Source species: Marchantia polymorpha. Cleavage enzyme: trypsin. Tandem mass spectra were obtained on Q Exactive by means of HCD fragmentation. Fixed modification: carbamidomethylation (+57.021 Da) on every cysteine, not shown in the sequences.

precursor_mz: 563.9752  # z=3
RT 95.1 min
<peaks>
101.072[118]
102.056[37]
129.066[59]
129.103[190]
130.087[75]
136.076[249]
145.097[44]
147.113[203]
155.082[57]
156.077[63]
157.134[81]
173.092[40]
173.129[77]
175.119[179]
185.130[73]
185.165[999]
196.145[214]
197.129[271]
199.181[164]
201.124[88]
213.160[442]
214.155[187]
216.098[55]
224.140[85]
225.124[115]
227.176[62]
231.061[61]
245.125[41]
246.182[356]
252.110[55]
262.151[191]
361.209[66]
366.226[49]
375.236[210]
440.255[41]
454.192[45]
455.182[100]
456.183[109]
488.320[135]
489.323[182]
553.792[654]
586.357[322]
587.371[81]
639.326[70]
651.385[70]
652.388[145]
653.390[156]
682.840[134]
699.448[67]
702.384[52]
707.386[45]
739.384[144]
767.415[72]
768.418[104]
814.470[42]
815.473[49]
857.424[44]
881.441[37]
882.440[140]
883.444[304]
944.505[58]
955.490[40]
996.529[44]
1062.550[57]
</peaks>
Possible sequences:
1) VILSSQTM(+15.99)DIPKDVK | confident
Molecular formula: C73H128N18O25S
Theoretical neutral mass: 1688.9019 Da
Matched intensity: 38%
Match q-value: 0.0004
From protein: Large ribosomal subunit protein uL6 alpha-beta domain-containing protein (AXG93_1913s1940, A0A176WLA8)
Residues whose order the peaks leave open: V1-I2, S5-Q6, T7-M8, P11-K12
Peaks accounted for: 101.072 [immonium Q]; 129.103 [y_1-H2O]; 130.087 [y_1-NH3]; 147.113 [y_1]; 185.165 [a_2]; 213.160 [b_2]; 246.182 [y_2]; 361.209 [y_3]; 440.255 [int(PKDV)]; 586.357 [y_5]; 639.326 [y_11^2+]; 682.840 [y_12^2+]; 699.448 [y_6]; 707.386 [y_13-CH4SO^2+]; 739.384 [y_13^2+]; 814.470 [y_7]; 1062.550 [y_9]